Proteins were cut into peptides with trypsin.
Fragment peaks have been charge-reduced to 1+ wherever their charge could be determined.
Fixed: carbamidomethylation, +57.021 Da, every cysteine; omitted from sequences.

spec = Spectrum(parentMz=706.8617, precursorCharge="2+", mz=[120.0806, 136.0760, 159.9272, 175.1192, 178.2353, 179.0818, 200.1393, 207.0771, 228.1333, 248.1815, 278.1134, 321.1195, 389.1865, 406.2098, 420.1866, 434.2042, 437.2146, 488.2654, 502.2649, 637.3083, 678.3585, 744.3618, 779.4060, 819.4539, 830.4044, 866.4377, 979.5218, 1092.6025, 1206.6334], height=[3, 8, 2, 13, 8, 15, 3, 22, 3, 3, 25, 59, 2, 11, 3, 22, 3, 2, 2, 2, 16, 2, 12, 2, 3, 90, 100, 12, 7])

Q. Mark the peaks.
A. 979.5218 is y9 | 866.4377 is y8 | 321.1195 is b2 | 434.2042 is b3 | 207.0771 is b1 | 678.3585 is y6 | 179.0818 is a1 | 175.1192 is y1 | 779.4060 is y7 | 1092.6025 is y10 | 406.2098 is a3 | 136.0760 is immonium Y | 420.1866 is y3-NH3 | 120.0806 is immonium F | 200.1393 is int. NI-CO | 228.1333 is int. NI | 437.2146 is y3

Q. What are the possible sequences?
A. (carb)-YNIISTGALFDR (85%)

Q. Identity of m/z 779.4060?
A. You are looking at y7 at m/z 779.4060, which corresponds to the last 7 residues (TGALFDR), charge 1+.

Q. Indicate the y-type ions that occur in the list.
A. y1, y3, y6, y7, y8, y9 and y10.